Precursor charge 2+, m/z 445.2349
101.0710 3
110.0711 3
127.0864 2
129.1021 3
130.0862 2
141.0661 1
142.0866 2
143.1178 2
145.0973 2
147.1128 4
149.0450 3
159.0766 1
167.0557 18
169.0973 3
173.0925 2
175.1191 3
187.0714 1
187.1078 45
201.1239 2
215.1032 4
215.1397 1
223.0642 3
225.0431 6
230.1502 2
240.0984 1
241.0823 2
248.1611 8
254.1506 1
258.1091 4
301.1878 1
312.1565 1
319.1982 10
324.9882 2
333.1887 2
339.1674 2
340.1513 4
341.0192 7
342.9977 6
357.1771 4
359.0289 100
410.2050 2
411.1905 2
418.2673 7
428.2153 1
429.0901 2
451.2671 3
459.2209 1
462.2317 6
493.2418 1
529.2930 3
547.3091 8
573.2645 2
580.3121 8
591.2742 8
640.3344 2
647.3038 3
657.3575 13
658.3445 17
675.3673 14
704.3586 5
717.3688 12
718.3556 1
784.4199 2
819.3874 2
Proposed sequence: DVQEVATK
Match probability: 0.99
PTMs: none
Formula: C37H64N10O15
Error: -0.0 ppm
Backbone bonds with an ion: 6 of 7
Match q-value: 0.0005
Protein match: Mitochondrial-processing peptidase subunit beta (g.26414, A0A1B6GLP2)
Residues: 433-440
Neutral mass: 888.455 Da
Identified fragments:
  147.1128 y1
  248.1611 y2
  319.1982 y3
  418.2673 y4
  547.3091 y5
  675.3673 y6
  215.1032 b2
  129.1021 y1-H2O
  130.0862 y1-NH3
  230.1502 y2-H2O
  301.1878 y3-H2O
  201.1239 y4-NH3++
  657.3575 y6-H2O
  658.3445 y6-NH3
  187.1078 a2
  339.1674 internal VQE-H2O
  357.1771 internal VQE
  428.2153 internal QEVA
  101.0710 imm. Q
Probable co-eluting peptide: ADLEETGR/2 at m/z 445.71, with y1 175.1191, b2 187.0714, y3 333.1887, y4 462.2317, y5 591.2742, y6 704.3586, y7 819.3874

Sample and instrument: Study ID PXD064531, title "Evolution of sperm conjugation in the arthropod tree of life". Sample details: organism: Cuerna striata; material: spermatostyles (pooled from several males); extract: SDS-PAGE gel slice, in-gel tryptic digest; fraction: gel slice 3. Cleavage enzyme: trypsin. The experiment used Orbitrap Fusion Lumos as its mass spectrometer.